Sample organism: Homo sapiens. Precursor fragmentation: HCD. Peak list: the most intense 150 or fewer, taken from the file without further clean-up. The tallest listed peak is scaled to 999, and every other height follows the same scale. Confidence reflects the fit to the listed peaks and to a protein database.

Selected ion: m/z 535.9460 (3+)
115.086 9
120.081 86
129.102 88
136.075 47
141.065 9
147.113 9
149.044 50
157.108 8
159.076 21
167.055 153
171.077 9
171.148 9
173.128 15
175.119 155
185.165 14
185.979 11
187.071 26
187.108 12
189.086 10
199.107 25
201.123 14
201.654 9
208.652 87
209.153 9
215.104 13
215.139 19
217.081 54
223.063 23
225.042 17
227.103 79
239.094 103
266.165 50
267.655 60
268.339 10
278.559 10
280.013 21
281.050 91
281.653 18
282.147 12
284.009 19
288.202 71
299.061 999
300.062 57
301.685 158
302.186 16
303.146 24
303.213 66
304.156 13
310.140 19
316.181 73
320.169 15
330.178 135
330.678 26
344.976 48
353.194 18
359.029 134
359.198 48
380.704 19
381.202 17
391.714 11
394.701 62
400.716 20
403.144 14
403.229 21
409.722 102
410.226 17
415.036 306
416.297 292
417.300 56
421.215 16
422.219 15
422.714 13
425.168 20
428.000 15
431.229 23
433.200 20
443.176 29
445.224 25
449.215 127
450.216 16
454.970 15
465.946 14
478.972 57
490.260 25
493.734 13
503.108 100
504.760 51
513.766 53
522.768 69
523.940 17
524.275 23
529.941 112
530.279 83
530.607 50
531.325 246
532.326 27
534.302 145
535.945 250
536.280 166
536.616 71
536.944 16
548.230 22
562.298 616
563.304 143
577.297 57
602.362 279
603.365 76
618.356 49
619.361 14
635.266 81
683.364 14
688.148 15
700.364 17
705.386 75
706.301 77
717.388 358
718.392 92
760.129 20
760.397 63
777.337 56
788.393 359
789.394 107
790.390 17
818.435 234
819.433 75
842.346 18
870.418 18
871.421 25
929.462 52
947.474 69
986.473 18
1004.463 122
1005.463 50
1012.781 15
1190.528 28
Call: YRELPETDADLKR
How sure: 99%
Lower-ranked matches: -
Mods: none | Elemental formula: C69H112N20O24 | Calculated monoisotopic mass: 1604.8158 Da | Error: +0.2 ppm | Precursor neutral mass: 1604.816 Da | Order not fixed by the main ion series: Y1-R2
Peak labels:
136.08 imm Y
157.11 y(1)-H2O
159.08 internal-DA-CO
175.12 y(1)
187.07 internal-DA
189.09 internal-TD-CO
199.11 internal-PE-CO
208.65 y(3) 2+
209.15 y(3) 2+ 13C
217.08 internal-TD
227.10 internal-PE
266.17 y(4) 2+
281.65 b(4) 2+
301.69 y(5) 2+
302.19 y(5) 2+ 13C
303.15 b(2)-NH3
303.21 y(2)
320.17 b(2)
330.18 b(5) 2+
330.68 b(5) 2+ 13C
359.20 y(6) 2+
394.70 b(6) 2+
400.72 y(7)-H2O 2+
403.14 internal-TDAD
409.72 y(7) 2+
410.23 y(7) 2+ 13C
416.30 y(3)
417.30 y(3) 13C
421.22 a(3)
443.18 internal-PETD
445.22 b(7) 2+
449.22 b(3)
450.22 b(3) 13C
493.73 b(8)-H2O 2+
513.77 y(9)-H2O 2+
522.77 y(9) 2+
529.94 precursor-H2O 3+
530.28 precursor-H2O 3+ 13C
531.33 y(4)
532.33 y(4) 13C
534.30 a(4)
535.95 precursor 3+
536.28 precursor 3+ 13C
536.62 precursor 3+ 13C2
562.30 b(4)
563.30 b(4) 13C
602.36 y(5)
603.37 y(5) 13C
700.36 y(6)-NH3
717.39 y(6)
718.39 y(6) 13C
760.40 a(6)
788.39 b(6)
789.39 b(6) 13C
818.44 y(7)
819.43 y(7) 13C
929.46 y(8)-H2O
947.47 y(8)
1004.46 b(8)
1005.46 b(8) 13C
1190.53 b(10)